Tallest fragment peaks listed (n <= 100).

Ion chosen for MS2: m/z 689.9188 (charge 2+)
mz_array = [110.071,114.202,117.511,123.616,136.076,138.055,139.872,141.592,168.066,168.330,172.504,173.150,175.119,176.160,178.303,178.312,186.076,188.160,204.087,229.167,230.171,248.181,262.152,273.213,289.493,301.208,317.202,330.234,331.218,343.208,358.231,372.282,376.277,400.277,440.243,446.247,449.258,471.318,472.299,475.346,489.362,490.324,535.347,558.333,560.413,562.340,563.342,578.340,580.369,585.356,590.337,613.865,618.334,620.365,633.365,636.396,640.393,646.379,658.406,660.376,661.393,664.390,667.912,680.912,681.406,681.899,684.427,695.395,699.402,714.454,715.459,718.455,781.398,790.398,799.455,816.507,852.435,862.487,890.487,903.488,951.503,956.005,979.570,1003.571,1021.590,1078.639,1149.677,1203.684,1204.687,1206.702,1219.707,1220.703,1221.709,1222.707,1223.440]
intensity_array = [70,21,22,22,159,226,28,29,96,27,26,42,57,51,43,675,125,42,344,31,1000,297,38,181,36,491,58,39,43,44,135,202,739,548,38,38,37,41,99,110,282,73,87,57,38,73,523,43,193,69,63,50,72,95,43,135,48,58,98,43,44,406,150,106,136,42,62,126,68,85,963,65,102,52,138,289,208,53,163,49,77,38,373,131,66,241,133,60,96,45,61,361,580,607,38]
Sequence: [+229.1629]-AVYTPELK[+229.1629] 0.90
PTMs: a TMT 6/10/11-plex tag on the N-terminus and a TMT 6/10/11-plex tag on K8
Chemical formula: C59[13C]8H109N11[15N]2O17
Mass error: -3.1 ppm
Matched intensity: 50%
Bonds covered: 6 of 7
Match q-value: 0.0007
Precursor neutral mass: 1377.823 Da
Peak annotations:
  136.076 imm. Y
  230.171 whole tag
  273.213 a1
  301.208 b1
  358.231 y4(2+)
  372.282 a2
  376.277 y1
  400.277 b2
  489.362 y2
  535.347 a3
  563.342 b3
  636.396 a4
  646.379 b4-H2O
  664.390 b4
  680.912 p-H2O(2+)
  681.406 p-NH3(2+)
  715.459 y4
  816.507 y5
  862.487 a6
  890.487 b6
  979.570 y6
  1003.571 b7
  1078.639 y7

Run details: The sample analysed here came from Arabidopsis thaliana. Experimental condition: strain: Col-4; material: seedlings; genotype: wild type; medium: half-strength Murashige and Skoog, 1% sucrose, agar; fraction: 5. The digest was prepared with trypsin. The mass spectrometer used was Orbitrap Fusion Lumos, with HCD as the fragmentation method.